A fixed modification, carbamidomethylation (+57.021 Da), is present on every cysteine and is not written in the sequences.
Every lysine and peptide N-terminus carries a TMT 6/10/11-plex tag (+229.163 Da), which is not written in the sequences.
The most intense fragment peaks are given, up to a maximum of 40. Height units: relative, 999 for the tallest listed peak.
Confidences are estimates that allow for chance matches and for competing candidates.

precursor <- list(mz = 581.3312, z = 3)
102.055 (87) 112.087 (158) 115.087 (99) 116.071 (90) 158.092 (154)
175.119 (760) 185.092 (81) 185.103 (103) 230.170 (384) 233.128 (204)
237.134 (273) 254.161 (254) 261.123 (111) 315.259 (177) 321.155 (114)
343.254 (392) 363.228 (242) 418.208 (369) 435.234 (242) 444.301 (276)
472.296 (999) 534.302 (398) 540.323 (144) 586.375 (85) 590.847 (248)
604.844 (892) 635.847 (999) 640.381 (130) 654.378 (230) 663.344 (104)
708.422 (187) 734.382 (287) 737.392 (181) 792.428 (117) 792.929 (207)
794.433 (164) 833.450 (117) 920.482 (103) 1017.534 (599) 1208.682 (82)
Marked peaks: 472.296 is b2 | 635.847 is y11²⁺ | 604.844 is b9²⁺ | 175.119 is y1 | 1017.534 is y9 | 534.302 is y4 | 343.254 is b1 | 230.170 is intact tag | 418.208 is y3-NH3 | 734.382 is y6 | 444.301 is a2 | 254.161 is internal PR | 435.234 is y3 | 363.228 is b4²⁺ | 654.378 is b10²⁺ | 233.128 is internal PY-CO | 708.422 is b4-NH3 | 315.259 is a1 | 112.087 is imm. R-NH3 | 158.092 is y1-NH3 | 540.323 is b8²⁺ | 833.450 is y7 | 321.155 is y2-NH3 | 261.123 is internal PY | 663.344 is y5 | 920.482 is y8 | 102.055 is imm. E | 1208.682 is b9 | 185.092 is internal PS
Top candidate: LEPRPSVAEVPYR, confident
Modified residues: only the fixed ones
Precursor mass error: -0.5 ppm
Organism: Mus musculus
Precursor neutral mass: 1740.972 Da
Order taken from the database: P3-R4, P11-Y12

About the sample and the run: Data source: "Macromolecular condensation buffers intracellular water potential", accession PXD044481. Species sampled: Mus musculus. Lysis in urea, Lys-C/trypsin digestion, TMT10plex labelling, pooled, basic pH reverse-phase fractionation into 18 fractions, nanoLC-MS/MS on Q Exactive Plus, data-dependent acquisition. Sample details: material: primary lung fibroblasts; tmt channels: control, hypoosmotic, hyperosmotic, low temperature, high temperature (duplicates) mixed in one run. Digestion protease: trypsin. For these spectra the fragmentation method was HCD.